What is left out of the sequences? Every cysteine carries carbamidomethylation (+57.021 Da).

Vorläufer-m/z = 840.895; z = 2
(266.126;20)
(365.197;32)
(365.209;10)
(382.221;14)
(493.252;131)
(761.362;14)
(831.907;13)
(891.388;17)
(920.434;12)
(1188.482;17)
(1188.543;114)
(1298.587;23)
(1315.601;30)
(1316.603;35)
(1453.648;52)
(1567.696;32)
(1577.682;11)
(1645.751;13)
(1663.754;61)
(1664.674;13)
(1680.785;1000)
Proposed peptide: LNHQPAQMSGGEQQR [0.90]
PTMs: none
Cleavages seen: 5 of 14
Protein's organism: Caulobacter vibrioides
Observed mass: 1679.775 Da
Order not fixed by the main ion series: P5-M8, S9-R15
Peak labels:
parent	1680.785
b4	493.252
y11	1188.543
y13	1453.648
y12	1316.603
b3	365.197
y14	1567.696
y12-H2O	1298.587
y7	761.362
parent-H2O^2	831.907
b8	920.434

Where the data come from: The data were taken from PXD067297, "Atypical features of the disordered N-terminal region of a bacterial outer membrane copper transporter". Origin (species): Caulobacter vibrioides NA1000. Protein digestion was performed with trypsin. The experiment used timsTOF Pro as its mass spectrometer.